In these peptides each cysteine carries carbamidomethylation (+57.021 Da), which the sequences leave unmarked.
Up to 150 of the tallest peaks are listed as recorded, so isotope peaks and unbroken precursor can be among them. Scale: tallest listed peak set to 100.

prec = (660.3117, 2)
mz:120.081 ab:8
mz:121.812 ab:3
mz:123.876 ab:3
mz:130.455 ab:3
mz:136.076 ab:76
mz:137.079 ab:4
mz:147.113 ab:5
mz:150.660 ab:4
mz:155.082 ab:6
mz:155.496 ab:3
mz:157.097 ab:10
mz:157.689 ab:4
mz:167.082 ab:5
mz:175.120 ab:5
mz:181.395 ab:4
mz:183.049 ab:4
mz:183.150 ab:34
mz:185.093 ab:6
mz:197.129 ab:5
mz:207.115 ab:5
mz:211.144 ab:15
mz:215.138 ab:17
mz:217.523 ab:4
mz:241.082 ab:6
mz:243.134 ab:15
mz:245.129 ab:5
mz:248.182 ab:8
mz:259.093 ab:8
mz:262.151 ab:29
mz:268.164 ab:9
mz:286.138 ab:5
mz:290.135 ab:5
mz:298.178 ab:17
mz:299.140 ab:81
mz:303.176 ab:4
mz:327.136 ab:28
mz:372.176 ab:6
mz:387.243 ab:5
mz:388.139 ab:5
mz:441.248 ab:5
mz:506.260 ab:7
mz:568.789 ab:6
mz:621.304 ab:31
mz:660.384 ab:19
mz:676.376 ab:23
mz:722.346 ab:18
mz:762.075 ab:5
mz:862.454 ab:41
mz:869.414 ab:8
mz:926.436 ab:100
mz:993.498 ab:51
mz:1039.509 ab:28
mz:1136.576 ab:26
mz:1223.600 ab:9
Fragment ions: a2 at 299.140; imm. Y at 136.076; y8 at 993.498; y7 at 862.454; b2 at 327.136; y6 at 676.376; y4 at 506.260; y1 at 147.113; imm. Y isotope at 137.079
Matches:
1) YYMWGIDMLK - 99%
Formula: C63H90N12O15S2
Monoisotopic mass: 1318.6090 Da
Precursor mass error: -0.1 ppm
Bonds covered: 5 of 9
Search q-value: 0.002
Protein: Uncharacterized protein LOC113496472 (LOC113496472, A0A7E5VT48)
Protein positions: 161-170
Species: Trichoplusia ni
Neutral mass: 1318.609 Da

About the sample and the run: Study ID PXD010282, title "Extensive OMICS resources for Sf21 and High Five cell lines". The study covers Spodoptera frugiperda and Trichoplusia ni. Digestion protease: trypsin. Fragment peaks have been charge-reduced to 1+ wherever their charge could be determined.